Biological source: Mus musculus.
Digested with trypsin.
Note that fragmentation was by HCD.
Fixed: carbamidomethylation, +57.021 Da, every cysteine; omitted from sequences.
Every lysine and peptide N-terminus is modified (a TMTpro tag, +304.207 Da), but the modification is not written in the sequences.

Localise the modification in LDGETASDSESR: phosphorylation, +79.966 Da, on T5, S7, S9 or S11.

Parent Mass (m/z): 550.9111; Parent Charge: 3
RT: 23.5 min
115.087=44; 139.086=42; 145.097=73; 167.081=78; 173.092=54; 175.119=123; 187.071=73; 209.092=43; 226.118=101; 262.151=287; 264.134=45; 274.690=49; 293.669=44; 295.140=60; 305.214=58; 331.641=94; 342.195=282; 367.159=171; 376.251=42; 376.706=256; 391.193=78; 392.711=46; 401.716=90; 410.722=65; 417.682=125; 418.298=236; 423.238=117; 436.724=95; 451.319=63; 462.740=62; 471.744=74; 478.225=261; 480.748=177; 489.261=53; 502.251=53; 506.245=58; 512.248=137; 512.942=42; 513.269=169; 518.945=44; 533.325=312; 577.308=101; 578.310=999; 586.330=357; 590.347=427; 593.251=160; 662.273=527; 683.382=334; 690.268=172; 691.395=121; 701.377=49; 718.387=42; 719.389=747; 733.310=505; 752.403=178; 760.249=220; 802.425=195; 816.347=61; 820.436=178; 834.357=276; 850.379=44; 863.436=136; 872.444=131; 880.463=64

The modified site is S7, giving LDGETAS(+79.97)DSESR. What is seen for y6 at 760.249 and b5 at 820.436 fits S7 and does not fit T5. Localization to S7 is in line with y4 at 478.225 and y5 at 593.251; localization to S9 is not. The ions y2 at 262.151, y4 at 478.225 and y5 at 593.251 fit S7 and not S11.

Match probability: 0.99
Peak identities: 175.12 (y1 +R), 262.15 (y2 +S), 391.19 (y3 +E), 478.23 (y4 +S), 593.25 (y5 +D), 760.25 (y6 +S(+79.97)), 418.30 (b1 +L), 533.33 (b2 +D), 590.35 (b3 +G), 719.39 (b4 +E), 820.44 (b5 +T), 662.27 (y6-98), 331.64 (y6-98^2+), 733.31 (y7-98), 367.16 (y7-98^2+), 834.36 (y8-98), 417.68 (y8-98^2+), 701.38 (b4-18), 802.43 (b5-18), 691.40 (a4), 145.10 (internal TA-28), 173.09 (internal TA), 187.07 (internal GE), 305.21 (tag ion)